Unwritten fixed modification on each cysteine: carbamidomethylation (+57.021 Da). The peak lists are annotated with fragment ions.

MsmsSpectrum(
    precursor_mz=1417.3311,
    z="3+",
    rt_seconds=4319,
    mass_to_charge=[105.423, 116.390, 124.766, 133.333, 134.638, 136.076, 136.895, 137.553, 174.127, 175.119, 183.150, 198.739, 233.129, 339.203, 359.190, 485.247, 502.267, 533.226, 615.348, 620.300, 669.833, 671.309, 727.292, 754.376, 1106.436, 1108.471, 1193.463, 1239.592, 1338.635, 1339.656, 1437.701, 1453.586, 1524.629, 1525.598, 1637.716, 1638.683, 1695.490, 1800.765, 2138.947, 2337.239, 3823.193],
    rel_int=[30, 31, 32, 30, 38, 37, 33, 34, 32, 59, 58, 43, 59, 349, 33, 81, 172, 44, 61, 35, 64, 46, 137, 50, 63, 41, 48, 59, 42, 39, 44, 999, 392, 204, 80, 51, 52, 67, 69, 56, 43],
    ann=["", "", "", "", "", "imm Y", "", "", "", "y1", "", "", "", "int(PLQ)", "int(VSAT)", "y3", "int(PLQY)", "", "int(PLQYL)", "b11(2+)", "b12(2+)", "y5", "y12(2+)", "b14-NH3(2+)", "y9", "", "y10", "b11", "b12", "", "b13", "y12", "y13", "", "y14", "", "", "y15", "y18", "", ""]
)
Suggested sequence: LTDADAM(+15.99)KYTIVVSATASDAAPLQYLAPYSGCSMGEYFR
Probability: 0.90
Alternatives: none in contention
Chemical formula: C187H285N45O62S3 | Precursor mass error: +0.5 ppm | Bond coverage: 13 of 38 | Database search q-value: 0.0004 | Protein's organism: Homo sapiens | Stretches of unproven order: L1-I11, S14-A21, P22-Q24, P28-Y29, G31-M34, G35-E36, Y37-F38

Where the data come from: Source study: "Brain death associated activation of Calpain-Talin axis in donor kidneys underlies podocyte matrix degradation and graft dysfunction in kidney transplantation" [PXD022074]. organism=Homo sapiens. Sample conditions: run type: fraction series; material: kidney cortex biopsy, pooled; fraction: gel slice 13. Peptides were produced with trypsin as the protease. The experiment used Q Exactive HF as its mass spectrometer.